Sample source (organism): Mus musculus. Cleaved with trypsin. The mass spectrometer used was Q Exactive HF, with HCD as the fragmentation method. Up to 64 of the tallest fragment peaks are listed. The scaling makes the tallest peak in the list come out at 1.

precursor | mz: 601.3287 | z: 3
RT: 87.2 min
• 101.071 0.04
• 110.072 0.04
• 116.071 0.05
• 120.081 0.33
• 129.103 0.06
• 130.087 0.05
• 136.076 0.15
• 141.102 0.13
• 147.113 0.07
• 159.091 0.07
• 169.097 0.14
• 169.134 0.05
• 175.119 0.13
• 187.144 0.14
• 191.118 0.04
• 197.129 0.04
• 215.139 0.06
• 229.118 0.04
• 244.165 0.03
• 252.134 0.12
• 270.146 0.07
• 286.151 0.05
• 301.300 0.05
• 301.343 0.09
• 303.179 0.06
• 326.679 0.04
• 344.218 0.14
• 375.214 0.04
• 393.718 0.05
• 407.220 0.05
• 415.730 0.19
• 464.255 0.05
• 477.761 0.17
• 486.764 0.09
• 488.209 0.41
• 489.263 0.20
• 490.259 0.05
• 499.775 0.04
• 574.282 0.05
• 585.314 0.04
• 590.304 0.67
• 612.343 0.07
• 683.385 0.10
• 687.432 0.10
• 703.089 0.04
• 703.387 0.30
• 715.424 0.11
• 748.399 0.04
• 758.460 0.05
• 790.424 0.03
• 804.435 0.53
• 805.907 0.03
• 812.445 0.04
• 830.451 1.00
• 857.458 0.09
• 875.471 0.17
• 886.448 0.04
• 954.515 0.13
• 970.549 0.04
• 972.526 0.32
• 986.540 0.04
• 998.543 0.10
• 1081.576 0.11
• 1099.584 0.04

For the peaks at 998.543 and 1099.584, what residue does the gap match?
The match is threonine (T): gap 101.041, residue mass 101.048.

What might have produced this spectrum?
FARLNIDPATITWQR (confidence 0.99)

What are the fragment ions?
- immonium Q, 101.071
- immonium F, 120.081
- int(PA-28), 141.102
- immonium W, 159.091
- int(PA), 169.097
- y1, 175.119
- int(TI-28), 187.144
- a2, 191.118
- int(TI-18), 197.129
- int(TI), 215.139
- int(ID), 229.118
- int(PAT-18), 252.134
- int(PAT), 270.146
- y2-17, 286.151
- y2, 303.179
- b3, 375.214
- y6-18^2, 393.718
- b7-17^2, 407.220
- b7^2, 415.730
- b8^2, 464.255
- y8-18^2, 477.761
- y8^2, 486.764
- b9^2, 499.775
- b5-17, 585.314
- y4, 590.304
- a6, 687.432
- y5, 703.387
- b6, 715.424
- y6, 804.435
- b7-18, 812.445
- b7, 830.451
- y7-18, 857.458
- y7, 875.471
- y8-18, 954.515
- a9, 970.549
- y8, 972.526
- b9, 998.543
- b10-18, 1081.576
- b10, 1099.584

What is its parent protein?
Monofunctional C1-tetrahydrofolate synthase, mitochondrial (Mthfd1l, Q3V3R1), residues 560 to 574.

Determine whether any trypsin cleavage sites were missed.
Count: 1. Location: after R3.